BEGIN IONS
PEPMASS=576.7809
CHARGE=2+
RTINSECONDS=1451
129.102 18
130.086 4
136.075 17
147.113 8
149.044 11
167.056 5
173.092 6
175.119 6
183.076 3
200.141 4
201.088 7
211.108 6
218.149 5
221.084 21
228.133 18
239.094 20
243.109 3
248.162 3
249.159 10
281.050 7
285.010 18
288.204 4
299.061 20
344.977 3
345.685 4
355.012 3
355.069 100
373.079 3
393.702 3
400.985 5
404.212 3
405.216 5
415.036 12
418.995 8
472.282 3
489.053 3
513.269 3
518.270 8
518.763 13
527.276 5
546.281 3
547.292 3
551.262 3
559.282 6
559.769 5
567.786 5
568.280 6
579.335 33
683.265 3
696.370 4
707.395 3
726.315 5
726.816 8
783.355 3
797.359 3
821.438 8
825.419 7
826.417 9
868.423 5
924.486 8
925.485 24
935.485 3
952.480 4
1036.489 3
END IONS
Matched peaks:
175.119: y(1)
288.204: y(2)
579.335: y(5)
707.395: y(6)
821.438: y(7)
952.480: y(8)
201.088: b(2)
345.685: y(6)-NH3²⁺
183.076: b(2)-H2O
173.092: a(2)
Peptide candidates: {"EAMNQPGHLR": 0.99}
Modifications: none | Calculated monoisotopic mass: 1151.5506 Da | Intensity explained: 14% | Bond coverage: 6 of 9 | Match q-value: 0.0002 | Neutral mass: 1151.547 Da | Residues whose order the peaks leave open: E1-A2, P6-H8

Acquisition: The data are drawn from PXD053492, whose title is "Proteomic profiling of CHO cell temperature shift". The biological source of the sample is Cricetulus griseus. Conditions of this sample: strain: CHO-K1 (monoclonal antibody producing); material: cells; medium: SFM-II; treatment: 37 °C (no shift). The proteins were cleaved with trypsin. These are HCD spectra acquired on Orbitrap Eclipse.